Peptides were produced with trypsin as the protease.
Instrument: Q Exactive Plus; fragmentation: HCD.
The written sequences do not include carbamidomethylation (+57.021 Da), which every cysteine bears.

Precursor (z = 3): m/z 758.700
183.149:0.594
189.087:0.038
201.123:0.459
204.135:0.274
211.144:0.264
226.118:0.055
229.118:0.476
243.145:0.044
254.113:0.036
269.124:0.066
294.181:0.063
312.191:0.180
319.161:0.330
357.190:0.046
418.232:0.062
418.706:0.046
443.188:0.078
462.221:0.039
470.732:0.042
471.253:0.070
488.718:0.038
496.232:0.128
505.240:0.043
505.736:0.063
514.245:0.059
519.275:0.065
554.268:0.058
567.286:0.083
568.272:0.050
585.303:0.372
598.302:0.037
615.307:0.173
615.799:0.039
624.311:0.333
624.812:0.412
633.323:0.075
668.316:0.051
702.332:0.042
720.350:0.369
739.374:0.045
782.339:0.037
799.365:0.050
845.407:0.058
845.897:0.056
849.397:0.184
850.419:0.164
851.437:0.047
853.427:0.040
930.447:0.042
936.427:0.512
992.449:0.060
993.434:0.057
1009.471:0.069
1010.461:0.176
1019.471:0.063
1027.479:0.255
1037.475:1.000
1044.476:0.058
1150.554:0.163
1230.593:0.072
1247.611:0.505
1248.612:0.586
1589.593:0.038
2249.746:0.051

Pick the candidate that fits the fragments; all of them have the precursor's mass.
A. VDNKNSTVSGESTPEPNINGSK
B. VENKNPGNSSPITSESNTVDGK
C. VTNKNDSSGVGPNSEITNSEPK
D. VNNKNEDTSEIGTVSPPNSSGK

Candidate B, VENKNPGNSSPITSESNTVDGK. Tally of matched b and y ions: 1 for A, 21 for B, 2 for C and 2 for D.

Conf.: 99%
Peak labels:
* 183.149 = internal-PI-CO
* 189.087 = internal-TS
* 201.123 = a2+
* 204.135 = y2+
* 211.144 = internal-PI
* 229.118 = b2+
* 243.145 = internal-NK
* 269.124 = internal-NPG
* 294.181 = internal-PIT-H2O
* 312.191 = internal-PIT
* 319.161 = y3+
* 357.190 = internal-NKN
* 418.232 = y4+
* 418.706 = b8-NH3++
* 443.188 = internal-PGNSS
* 462.221 = b9-NH3++
* 470.732 = b9++
* 471.253 = b4+
* 505.240 = b10-H2O++
* 505.736 = b10-NH3++
* 514.245 = b10++
* 519.275 = y5+
* 567.286 = b5-H2O+
* 568.272 = b5-NH3+
* 585.303 = b5+
* 615.307 = y6-H2O+
* 615.799 = y12-NH3++
* 624.311 = y12++
* 624.812 = y12++ iso1
* 633.323 = y6+
* 702.332 = y7-H2O+
* 720.350 = y7+
* 739.374 = b7+
* 845.407 = y17++
* 849.397 = y8+
* 853.427 = b8+
* 936.427 = y9+
* 1009.471 = b10-H2O+
* 1010.461 = b10-NH3+
* 1019.471 = y10-H2O+
* 1027.479 = b10+
* 1037.475 = y10+
* 1150.554 = y11+
* 1230.593 = y12-NH3+
* 1247.611 = y12+
* 1248.612 = y12+ iso1